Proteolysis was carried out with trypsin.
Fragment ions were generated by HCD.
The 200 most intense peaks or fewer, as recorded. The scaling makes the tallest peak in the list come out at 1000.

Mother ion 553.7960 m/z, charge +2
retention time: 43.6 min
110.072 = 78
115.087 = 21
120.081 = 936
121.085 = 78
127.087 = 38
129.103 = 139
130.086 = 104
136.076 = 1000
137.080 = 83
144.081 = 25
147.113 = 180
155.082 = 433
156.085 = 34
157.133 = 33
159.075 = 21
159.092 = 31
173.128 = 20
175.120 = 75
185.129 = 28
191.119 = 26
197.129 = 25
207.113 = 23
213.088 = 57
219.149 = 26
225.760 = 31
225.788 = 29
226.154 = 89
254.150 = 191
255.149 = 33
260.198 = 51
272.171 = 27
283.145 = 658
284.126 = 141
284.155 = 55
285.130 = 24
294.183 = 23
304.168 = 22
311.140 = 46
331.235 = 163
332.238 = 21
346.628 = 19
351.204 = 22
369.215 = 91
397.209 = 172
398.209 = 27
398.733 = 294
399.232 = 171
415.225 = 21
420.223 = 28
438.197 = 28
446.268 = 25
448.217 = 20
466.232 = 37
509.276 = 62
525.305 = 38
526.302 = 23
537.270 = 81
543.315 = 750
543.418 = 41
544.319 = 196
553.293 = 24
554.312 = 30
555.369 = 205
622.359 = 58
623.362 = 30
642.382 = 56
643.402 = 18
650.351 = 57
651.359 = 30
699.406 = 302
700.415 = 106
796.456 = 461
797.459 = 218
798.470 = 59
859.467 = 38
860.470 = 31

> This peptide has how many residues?
The peptide has 10 residues.

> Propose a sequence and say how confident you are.
FYPGVPDALK
P(correct): 99%

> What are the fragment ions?
120.081 = imm F | 121.085 = imm F iso1 | 127.087 = internal PG-CO | 129.103 = y1-H2O | 130.086 = y1-NH3 | 136.076 = imm Y | 137.080 = imm Y iso1 | 147.113 = y1 | 155.082 = internal PG | 156.085 = internal PG iso1 | 157.133 = internal AL-CO | 185.129 = internal AL | 197.129 = internal VP | 213.088 = internal PD | 254.150 = internal PGV | 260.198 = y2 | 283.145 = a2 | 284.126 = internal PDA | 285.130 = internal PDA iso1 | 311.140 = b2 | 331.235 = y3 | 332.238 = y3 iso1 | 351.204 = internal PGVP | 397.209 = internal PDAL | 398.209 = internal PDAL iso1 | 398.733 = y8^2+ | 399.232 = y8^2+ iso1 | 466.232 = internal PGVPD | 525.305 = y5-H2O | 537.270 = internal PGVPDA | 543.315 = y5 | 544.319 = y5 iso1 | 642.382 = y6 | 699.406 = y7 | 700.415 = y7 iso1 | 796.456 = y8 | 797.459 = y8 iso1

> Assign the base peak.
m/z 136.076 is assigned as imm Y, that is, the immonium ion of tyrosine.

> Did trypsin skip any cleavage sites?
Missed sites: 0.

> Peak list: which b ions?
b2.

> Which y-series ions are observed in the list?
y1, y2, y3, y5, y6, y7 and y8.